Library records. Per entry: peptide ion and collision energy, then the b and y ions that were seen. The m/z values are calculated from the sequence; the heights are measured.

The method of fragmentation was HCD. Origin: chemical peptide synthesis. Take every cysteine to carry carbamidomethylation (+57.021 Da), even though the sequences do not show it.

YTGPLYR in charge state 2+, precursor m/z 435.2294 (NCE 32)
175.119|23.0% (y1+)
265.118|12.0% (b2+)
274.663|14.0% (y4++)
303.174|3.0% (y5++)
338.182|11.0% (y2+)
451.266|10.0% (y3+)
532.277|2.0% (b5+)
548.319|21.0% (y4+)
605.341|100.0% (y5+)
706.388|46.0% (y6+)

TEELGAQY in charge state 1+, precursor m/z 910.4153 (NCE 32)
182.081|5.0% (y1+)
231.098|72.0% (b2+)
310.140|26.0% (y2+)
360.140|100.0% (b3+)
381.177|4.0% (y3+)
438.198|3.0% (y4+)
473.224|11.0% (b4+)
530.246|10.0% (b5+)
551.282|6.0% (y5+)
601.283|14.0% (b6+)
729.341|5.0% (b7+)

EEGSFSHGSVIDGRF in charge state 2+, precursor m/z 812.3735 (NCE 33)
166.086|3.0% (y1+)
259.092|6.0% (b2+)
316.114|6.0% (b3+)
379.209|100.0% (y3+)
403.146|7.0% (b4+)
494.254|44.0% (y9++)
537.770|23.0% (y10++)
607.320|15.0% (y5+)
611.304|12.0% (y11++)
654.820|9.0% (y12++)
683.331|20.0% (y13++)
706.388|13.0% (y6+)
729.834|18.0% (b14++)
747.852|10.0% (y14++)
774.305|9.0% (b7+)
793.420|24.0% (y7+)
831.327|7.0% (b8+)
850.442|100.0% (y8+)
918.359|7.0% (b9+)
987.501|49.0% (y9+)
1017.427|5.0% (b10+)
1074.533|43.0% (y10+)
1130.511|5.0% (b11+)
1221.601|10.0% (y11+)
1245.538|11.0% (b12+)
1308.633|3.0% (y12+)
1365.655|6.0% (y13+)

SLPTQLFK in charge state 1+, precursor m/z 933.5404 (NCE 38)
147.113|70.0% (y1+)
201.123|27.0% (b2+)
294.181|100.0% (y2+)
298.176|13.0% (b3+)
399.224|9.0% (b4+)
407.265|54.0% (y3+)
527.282|20.0% (b5+)
535.324|26.0% (y4+)
636.372|20.0% (y5+)
733.424|89.0% (y6+)

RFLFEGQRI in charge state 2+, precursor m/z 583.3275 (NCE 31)
132.102|17.0% (y1+)
288.203|6.0% (y2+)
304.177|11.0% (b2+)
347.190|4.0% (b5++)
375.700|3.0% (b6++)
417.261|24.0% (b3+)
473.283|63.0% (y4+)
517.780|65.0% (b8++)
564.329|34.0% (b4+)
602.326|13.0% (y5+)
693.372|100.0% (b5+)
749.394|41.0% (y6+)
750.393|40.0% (b6+)
862.478|41.0% (y7+)
878.452|51.0% (b7+)
1009.547|58.0% (y8+)

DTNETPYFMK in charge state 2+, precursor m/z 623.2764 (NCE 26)
147.113|14.0% (y1+)
217.082|25.0% (b2+)
278.153|16.0% (y2+)
331.125|8.0% (b3+)
343.173|2.0% (y5++)
425.222|15.0% (y3+)
460.167|12.0% (b4+)
515.239|6.0% (y8++)
561.215|9.0% (b5+)
565.763|3.0% (y9++)
588.285|4.0% (y4+)
685.338|100.0% (y5+)
786.385|77.0% (y6+)
821.331|2.0% (b7+)
915.428|34.0% (y7+)
968.400|2.0% (b8+)
1029.471|56.0% (y8+)

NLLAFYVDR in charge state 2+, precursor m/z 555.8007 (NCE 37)
175.119|53.0% (y1+)
228.134|54.0% (b2+)
290.146|9.0% (y2+)
341.218|34.0% (b3+)
389.214|11.0% (y3+)
412.255|3.0% (b4+)
552.278|27.0% (y4+)
699.346|52.0% (y5+)
770.383|100.0% (y6+)
883.467|79.0% (y7+)
996.551|1.0% (y8+)